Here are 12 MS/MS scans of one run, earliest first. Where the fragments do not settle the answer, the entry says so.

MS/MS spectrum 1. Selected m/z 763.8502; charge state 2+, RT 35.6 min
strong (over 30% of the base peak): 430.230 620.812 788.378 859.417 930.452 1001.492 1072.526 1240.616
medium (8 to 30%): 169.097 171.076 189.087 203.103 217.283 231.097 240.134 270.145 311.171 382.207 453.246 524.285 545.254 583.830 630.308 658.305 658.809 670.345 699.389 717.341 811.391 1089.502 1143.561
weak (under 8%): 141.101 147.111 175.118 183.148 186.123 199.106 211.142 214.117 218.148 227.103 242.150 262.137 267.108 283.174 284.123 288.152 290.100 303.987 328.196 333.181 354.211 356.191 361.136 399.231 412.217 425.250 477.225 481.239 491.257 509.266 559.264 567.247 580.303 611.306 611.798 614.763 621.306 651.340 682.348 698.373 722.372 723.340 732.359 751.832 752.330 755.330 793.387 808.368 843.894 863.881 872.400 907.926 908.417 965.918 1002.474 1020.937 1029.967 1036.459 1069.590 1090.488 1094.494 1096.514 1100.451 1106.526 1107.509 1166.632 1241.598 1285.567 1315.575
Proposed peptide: AGLGGAGDM[+15.9949]TLSM[+15.9949]TGR (0.90)
PTMs: oxidation on M9 and oxidation on M13
Mass error: -0.4 ppm
Residues the ladder does not order: A1-L3, G7-L11, S12-M13, T14-G15
Peaks accounted for: 175.118 -> y1 | 242.150 -> b3 | 328.196 -> a5 | 333.181 -> y3 | 356.191 -> b5 | 567.247 -> y5 | 614.763 -> y12^2+ | 755.330 -> parent-NH3^2+ | 1100.451 -> y10 | 1107.509 -> y11-CH4SO | 1285.567 -> y13

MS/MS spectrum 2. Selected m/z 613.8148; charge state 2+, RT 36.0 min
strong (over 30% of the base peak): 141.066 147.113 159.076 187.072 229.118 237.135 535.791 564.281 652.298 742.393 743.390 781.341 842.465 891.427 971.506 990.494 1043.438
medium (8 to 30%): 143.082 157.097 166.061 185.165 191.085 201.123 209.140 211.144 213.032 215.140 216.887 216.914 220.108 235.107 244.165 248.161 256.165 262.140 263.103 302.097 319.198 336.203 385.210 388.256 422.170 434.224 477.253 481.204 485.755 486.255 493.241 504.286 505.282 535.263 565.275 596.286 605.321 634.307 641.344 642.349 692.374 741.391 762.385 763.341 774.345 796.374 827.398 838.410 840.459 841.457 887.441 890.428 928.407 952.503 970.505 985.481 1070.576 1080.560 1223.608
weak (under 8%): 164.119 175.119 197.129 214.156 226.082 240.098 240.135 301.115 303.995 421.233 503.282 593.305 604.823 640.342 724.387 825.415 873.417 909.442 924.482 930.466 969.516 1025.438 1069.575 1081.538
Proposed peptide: VHVEQVLC[+57.0215]DK (0.99)
PTMs: carbamidomethylation on C8
Mass error: +2.1 ppm
Residues the ladder does not order: none
Peaks accounted for: 147.113 -> y1 | 209.140 -> a2 | 237.135 -> b2 | 262.140 -> y2 | 336.203 -> b3 | 422.170 -> y3 | 564.281 -> y9^2+ | 593.305 -> b5 | 692.374 -> b6 | 762.385 -> y6 | 873.417 -> y7-H2O | 891.427 -> y7 | 990.494 -> y8
Looks chimeric with: GVVEVTHDLQK (2+), giving 157.097 -> b2 | 256.165 -> b3 | 385.210 -> b4 | 388.256 -> y3 | 503.282 -> y4 | 640.342 -> y5 | 741.391 -> y6 | 840.459 -> y7

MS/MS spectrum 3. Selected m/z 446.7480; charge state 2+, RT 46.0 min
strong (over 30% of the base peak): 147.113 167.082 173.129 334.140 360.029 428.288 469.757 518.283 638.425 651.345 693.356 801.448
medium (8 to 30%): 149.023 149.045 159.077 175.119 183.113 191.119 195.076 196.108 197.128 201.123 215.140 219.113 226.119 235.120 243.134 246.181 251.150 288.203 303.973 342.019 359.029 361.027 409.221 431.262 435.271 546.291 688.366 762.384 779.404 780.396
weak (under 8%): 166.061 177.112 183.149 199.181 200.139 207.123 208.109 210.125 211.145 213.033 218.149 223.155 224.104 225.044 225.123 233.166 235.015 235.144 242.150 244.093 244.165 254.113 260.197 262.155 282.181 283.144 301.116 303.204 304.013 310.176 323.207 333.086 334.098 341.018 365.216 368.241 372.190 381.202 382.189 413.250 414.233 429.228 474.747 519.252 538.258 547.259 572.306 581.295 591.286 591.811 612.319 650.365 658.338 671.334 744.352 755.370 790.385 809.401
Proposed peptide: LQEIFSR (0.40); else IQELFSR (0.35); else LQELFSR (0.15)
Peaks accounted for (best match): 175.119 -> y1 | 225.123 -> b2-NH3 | 242.150 -> b2 | 262.155 -> y2 | 381.202 -> y6-H2O^2+ | 409.221 -> y3 | 651.345 -> y5 | 762.384 -> y6-NH3 | 779.404 -> y6

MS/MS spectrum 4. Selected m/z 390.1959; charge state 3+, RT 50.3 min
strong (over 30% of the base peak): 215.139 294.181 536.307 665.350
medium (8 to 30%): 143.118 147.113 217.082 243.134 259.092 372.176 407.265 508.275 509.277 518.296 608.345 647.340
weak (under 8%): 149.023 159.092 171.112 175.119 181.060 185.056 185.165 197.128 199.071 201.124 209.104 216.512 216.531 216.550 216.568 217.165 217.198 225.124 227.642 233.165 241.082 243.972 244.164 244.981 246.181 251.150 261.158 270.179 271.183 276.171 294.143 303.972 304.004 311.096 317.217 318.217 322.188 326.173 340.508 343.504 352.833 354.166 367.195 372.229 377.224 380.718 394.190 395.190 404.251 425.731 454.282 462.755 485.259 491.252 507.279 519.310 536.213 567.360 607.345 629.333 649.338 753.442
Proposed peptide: DEGNWLHAVK (0.90)
PTMs: none
Mass error: -1.2 ppm
Residues the ladder does not order: D1-E2, G3-N4
Peaks accounted for: 147.113 -> y1 | 159.092 -> Imm-W | 217.082 -> a2 | 227.642 -> y4^2+ | 246.181 -> y2 | 317.217 -> y3 | 377.224 -> y6^2+ | 425.731 -> y7-NH3^2+ | 454.282 -> y4 | 462.755 -> y8^2+ | 567.360 -> y5 | 753.442 -> y6

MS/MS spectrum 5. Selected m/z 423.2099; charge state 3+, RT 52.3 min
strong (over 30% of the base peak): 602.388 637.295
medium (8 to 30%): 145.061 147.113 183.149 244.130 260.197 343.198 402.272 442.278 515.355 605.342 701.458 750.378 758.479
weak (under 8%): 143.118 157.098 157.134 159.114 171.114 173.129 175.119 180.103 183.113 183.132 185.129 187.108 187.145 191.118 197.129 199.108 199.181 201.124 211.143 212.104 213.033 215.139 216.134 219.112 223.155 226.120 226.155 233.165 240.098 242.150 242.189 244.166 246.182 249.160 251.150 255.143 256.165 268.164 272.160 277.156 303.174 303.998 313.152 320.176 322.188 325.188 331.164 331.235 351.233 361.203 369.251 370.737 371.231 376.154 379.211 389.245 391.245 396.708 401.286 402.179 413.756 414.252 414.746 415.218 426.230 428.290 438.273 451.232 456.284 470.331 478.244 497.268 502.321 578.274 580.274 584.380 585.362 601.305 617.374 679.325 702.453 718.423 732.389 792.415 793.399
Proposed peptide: EQAFLTYHMK (0.90)
PTMs: none
Mass error: +0.9 ppm
Residues the ladder does not order: E1-F4, H8-M9
Peaks accounted for: 147.113 -> y1 | 240.098 -> b2-H2O | 331.164 -> y5-H2O^2+ | 396.708 -> y6^2+ | 415.218 -> y3 | 578.274 -> y4 | 679.325 -> y5 | 792.415 -> y6
Looks chimeric with: SGVSLAALK (2+), giving 145.061 -> b2 | 244.130 -> b3 | 260.197 -> y2 | 331.235 -> y3 | 402.272 -> y4 | 515.355 -> y5 | 602.388 -> y6 | 701.458 -> y7 | 758.479 -> y8

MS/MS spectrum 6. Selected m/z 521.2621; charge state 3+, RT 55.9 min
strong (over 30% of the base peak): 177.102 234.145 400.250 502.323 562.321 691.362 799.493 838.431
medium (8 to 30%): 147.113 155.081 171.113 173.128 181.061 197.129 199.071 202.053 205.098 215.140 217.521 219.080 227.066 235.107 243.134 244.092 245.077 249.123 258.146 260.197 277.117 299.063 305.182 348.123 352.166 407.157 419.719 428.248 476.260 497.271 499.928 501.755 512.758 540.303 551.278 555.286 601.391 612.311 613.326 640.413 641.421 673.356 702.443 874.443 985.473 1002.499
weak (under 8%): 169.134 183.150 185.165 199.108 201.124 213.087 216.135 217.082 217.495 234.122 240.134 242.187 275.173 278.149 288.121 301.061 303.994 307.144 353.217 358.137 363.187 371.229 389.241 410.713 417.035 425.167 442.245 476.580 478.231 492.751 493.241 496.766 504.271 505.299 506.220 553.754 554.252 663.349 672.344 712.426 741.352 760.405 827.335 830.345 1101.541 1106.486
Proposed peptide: AM[+15.9949]ELVQNFHLESK (0.90)
PTMs: oxidation on M2
Mass error: +2.5 ppm
Residues the ladder does not order: A1-M2, L4-V5, H9-L10
Peaks accounted for: 147.113 -> y1 | 155.081 -> b2-CH4SO | 216.135 -> y2-H2O | 219.080 -> b2 | 234.145 -> y2 | 348.123 -> b3 | 363.187 -> y3 | 492.751 -> y8-H2O^2+ | 493.241 -> y8-NH3^2+ | 499.928 -> parent-CH4SO^3+ | 501.755 -> y8^2+ | 613.326 -> y5 | 663.349 -> y11-H2O^2+ | 760.405 -> y6 | 874.443 -> y7 | 985.473 -> y8-NH3 | 1002.499 -> y8
Looks chimeric with: GFFEGSIASK (2+), giving 205.098 -> b2 | 305.182 -> y3 | 352.166 -> b3 | 505.299 -> y5 | 562.321 -> y6 | 691.362 -> y7 | 838.431 -> y8

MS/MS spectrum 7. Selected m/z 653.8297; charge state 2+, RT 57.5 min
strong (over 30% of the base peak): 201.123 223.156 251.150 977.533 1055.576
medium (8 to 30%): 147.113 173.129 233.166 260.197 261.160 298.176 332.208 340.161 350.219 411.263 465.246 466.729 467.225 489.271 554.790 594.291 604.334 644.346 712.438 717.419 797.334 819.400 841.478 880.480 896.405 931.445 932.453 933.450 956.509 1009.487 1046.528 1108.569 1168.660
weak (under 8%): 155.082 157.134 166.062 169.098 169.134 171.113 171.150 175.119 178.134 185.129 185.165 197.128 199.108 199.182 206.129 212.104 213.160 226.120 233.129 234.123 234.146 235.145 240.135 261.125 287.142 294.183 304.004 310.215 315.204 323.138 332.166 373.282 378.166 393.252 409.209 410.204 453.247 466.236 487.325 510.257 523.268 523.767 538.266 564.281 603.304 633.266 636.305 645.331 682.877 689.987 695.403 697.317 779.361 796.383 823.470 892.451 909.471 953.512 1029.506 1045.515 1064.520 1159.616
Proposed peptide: TPVLVGSDEFDK (0.99)
PTMs: none
Mass error: -0.3 ppm
Residues the ladder does not order: G6-E9
Peaks accounted for: 147.113 -> y1 | 171.113 -> a2 | 199.108 -> b2 | 298.176 -> b3 | 393.252 -> b4-H2O | 409.209 -> y3 | 411.263 -> b4 | 554.790 -> y10^2+ | 603.304 -> y11^2+ | 797.334 -> y7 | 896.405 -> y8 | 1009.487 -> y9 | 1045.515 -> b10 | 1108.569 -> y10
Looks chimeric with: HLVDEPQNLIK (2+), giving 251.150 -> b2 | 260.197 -> y2 | 350.219 -> b3 | 373.282 -> y3 | 465.246 -> b4 | 487.325 -> y4 | 594.291 -> b5 | 712.438 -> y6 | 819.400 -> b7 | 841.478 -> y7 | 933.450 -> b8 | 956.509 -> y8 | 1046.528 -> b9 | 1055.576 -> y9 | 1159.616 -> b10 | 1168.660 -> y10

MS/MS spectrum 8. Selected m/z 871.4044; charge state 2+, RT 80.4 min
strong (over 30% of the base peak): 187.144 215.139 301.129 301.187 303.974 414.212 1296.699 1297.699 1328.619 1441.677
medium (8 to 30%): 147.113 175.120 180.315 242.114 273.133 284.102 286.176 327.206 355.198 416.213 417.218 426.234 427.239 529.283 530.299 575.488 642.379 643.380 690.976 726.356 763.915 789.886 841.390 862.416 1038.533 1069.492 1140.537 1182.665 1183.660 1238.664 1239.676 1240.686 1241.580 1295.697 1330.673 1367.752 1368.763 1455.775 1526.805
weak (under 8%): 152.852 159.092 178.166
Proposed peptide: YHISTAIDDMEAFTK (0.90)
PTMs: none
Mass error: -5.0 ppm
Residues the ladder does not order: I7-D8, M10-T14
Peaks accounted for: 147.113 -> y1 | 273.133 -> a2 | 286.176 -> int TAI | 301.129 -> b2 | 414.212 -> b3 | 726.356 -> y6 | 789.886 -> y14^2+ | 841.390 -> y7 | 862.416 -> parent-H2O^2+ | 1069.492 -> y9 | 1140.537 -> y10 | 1241.580 -> y11 | 1328.619 -> y12 | 1441.677 -> y13

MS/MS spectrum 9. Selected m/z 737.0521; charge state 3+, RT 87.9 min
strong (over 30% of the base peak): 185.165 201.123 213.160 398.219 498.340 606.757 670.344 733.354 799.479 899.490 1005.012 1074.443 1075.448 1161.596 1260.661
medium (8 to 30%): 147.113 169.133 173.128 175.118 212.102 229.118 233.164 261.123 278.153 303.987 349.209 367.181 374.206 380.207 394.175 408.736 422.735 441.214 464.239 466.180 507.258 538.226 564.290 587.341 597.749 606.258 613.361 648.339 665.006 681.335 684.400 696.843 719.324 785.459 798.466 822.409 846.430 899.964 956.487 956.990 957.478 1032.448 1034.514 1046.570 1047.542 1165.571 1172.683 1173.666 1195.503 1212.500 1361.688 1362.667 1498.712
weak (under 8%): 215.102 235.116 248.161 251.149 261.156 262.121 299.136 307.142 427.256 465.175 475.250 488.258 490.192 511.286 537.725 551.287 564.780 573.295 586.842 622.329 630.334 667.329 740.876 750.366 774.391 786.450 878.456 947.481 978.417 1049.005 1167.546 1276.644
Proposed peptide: LSPNSLVHPVMSTLPELSC[+57.0215]K (0.99)
PTMs: carbamidomethylation on C19
Mass error: +2.8 ppm
Residues the ladder does not order: L1-S2, N4-H8, P9-V10, P15-E16
Peaks accounted for: 147.113 -> y1 | 173.128 -> a2 | 201.123 -> b2 | 299.136 -> int SPN | 307.142 -> y2 | 367.181 -> y6^2+ | 394.175 -> y3 | 507.258 -> y4 | 511.286 -> int PNSLV | 670.344 -> y18^3+ | 681.335 -> y12^2+ | 733.354 -> y6 | 740.876 -> y13-H2O^2+ | 846.430 -> y7 | 899.490 -> b17-H2O^2+ | 899.964 -> b17-NH3^2+ | 947.481 -> y8 | 956.487 -> y17^2+ | 956.990 -> y17^2+ iso1 | 1005.012 -> y18^2+ | 1034.514 -> y9 | 1165.571 -> y10 | 1361.688 -> y12
Looks chimeric with: VIVDFNTADPLIR (2+), giving 175.118 -> y1 | 213.160 -> b2 | 427.256 -> b4 | 498.340 -> y4 | 684.400 -> y6 | 1161.596 -> y10 | 1260.661 -> y11

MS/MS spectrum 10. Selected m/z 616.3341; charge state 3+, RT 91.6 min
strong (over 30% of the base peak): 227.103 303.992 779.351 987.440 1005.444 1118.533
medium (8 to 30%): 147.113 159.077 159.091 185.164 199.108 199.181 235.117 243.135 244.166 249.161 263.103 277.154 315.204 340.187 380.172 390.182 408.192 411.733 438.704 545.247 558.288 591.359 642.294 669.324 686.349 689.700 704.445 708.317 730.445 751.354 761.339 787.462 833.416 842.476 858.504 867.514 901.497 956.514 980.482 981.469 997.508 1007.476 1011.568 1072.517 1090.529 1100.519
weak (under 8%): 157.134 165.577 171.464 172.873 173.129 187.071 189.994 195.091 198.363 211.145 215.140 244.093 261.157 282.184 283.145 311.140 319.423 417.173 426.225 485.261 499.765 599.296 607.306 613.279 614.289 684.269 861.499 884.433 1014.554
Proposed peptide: LQHVLIYFFQNEAPK (0.90)
PTMs: none
Mass error: +1.5 ppm
Residues the ladder does not order: L1-L5, N11-E12
Peaks accounted for: 147.113 -> y1 | 244.166 -> y2 | 315.204 -> y3 | 558.288 -> y5 | 591.359 -> b5 | 669.324 -> y6-NH3 | 686.349 -> y6 | 704.445 -> b6 | 833.416 -> y7 | 867.514 -> b7 | 980.482 -> y8

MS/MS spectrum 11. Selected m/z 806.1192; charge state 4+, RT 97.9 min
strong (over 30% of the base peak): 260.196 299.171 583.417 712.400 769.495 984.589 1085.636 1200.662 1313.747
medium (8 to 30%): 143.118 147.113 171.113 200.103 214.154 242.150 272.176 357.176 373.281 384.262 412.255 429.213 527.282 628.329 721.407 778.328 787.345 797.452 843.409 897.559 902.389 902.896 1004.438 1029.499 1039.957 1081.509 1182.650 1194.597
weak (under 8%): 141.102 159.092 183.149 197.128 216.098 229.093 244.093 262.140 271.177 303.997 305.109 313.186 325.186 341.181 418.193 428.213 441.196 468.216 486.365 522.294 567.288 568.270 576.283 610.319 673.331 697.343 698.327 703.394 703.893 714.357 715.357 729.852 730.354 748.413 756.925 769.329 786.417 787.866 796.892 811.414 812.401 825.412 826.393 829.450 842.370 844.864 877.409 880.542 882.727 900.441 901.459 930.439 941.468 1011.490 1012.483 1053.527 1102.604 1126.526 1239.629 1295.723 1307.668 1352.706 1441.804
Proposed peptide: LWEFPINNEAGFDDDGSEFHEHIFLDK (0.90)
PTMs: none
Mass error: +1.9 ppm
Residues the ladder does not order: L1-E3, N7-E9, G11-F12, G16-I23, F24-L25
Peaks accounted for: 147.113 -> y1 | 159.092 -> Imm-W | 262.140 -> y2 | 272.176 -> a2 | 429.213 -> b3 | 522.294 -> y4 | 576.283 -> b4 | 673.331 -> b5 | 729.852 -> y12^2+ | 730.354 -> y12^2+ iso1 | 786.417 -> b6 | 882.727 -> y23^3+ | 902.389 -> y15^2+ | 902.896 -> y15^2+ iso1 | 1004.438 -> y17^2+ | 1039.957 -> y18^2+ | 1126.526 -> b9-NH3
Looks chimeric with: VAQLDTSQWPLLLK (2+), giving 171.113 -> b2 | 260.196 -> y2 | 299.171 -> b3 | 373.281 -> y3 | 412.255 -> b4 | 486.365 -> y4 | 527.282 -> b5 | 583.417 -> y5 | 628.329 -> b6 | 715.357 -> b7 | 769.495 -> y6 | 897.559 -> y7 | 984.589 -> y8 | 1029.499 -> b9 | 1085.636 -> y9 | 1200.662 -> y10 | 1239.629 -> b11 | 1313.747 -> y11 | 1441.804 -> y12

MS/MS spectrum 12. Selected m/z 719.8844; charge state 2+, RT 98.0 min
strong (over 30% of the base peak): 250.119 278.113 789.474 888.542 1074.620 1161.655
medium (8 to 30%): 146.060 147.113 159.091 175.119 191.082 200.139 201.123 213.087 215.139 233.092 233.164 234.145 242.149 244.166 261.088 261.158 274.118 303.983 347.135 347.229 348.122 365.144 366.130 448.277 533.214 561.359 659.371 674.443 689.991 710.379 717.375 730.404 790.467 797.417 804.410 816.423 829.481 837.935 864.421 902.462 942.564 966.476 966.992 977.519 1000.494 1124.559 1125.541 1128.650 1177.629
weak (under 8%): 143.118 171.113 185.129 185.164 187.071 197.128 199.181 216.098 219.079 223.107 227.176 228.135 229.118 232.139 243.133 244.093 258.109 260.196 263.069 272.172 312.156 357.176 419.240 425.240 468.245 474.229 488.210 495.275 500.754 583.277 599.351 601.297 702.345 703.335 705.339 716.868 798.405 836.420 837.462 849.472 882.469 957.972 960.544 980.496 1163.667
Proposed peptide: NYSWVDIITISK (0.99)
PTMs: none
Mass error: +2.7 ppm
Residues the ladder does not order: N1-Y2
Peaks accounted for: 147.113 -> y1 | 159.091 -> Imm-W | 234.145 -> y2 | 250.119 -> a2 | 261.088 -> b2-NH3 | 278.113 -> b2 | 347.135 -> b3-H2O | 347.229 -> y3 | 348.122 -> b3-NH3 | 365.144 -> b3 | 448.277 -> y4 | 533.214 -> b4-H2O | 561.359 -> y5 | 674.443 -> y6 | 789.474 -> y7 | 888.542 -> y8 | 1074.620 -> y9 | 1161.655 -> y10

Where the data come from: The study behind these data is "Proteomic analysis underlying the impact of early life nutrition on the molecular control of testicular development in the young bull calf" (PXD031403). The sample material stems from Bos taurus. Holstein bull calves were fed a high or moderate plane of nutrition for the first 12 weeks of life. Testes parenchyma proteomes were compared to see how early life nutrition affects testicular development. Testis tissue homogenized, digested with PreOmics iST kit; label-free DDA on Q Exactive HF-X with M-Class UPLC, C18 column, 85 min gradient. Experimental condition: material: testes parenchyma. The protein sample was treated with trypsin for digestion. The data were collected using HCD fragmentation.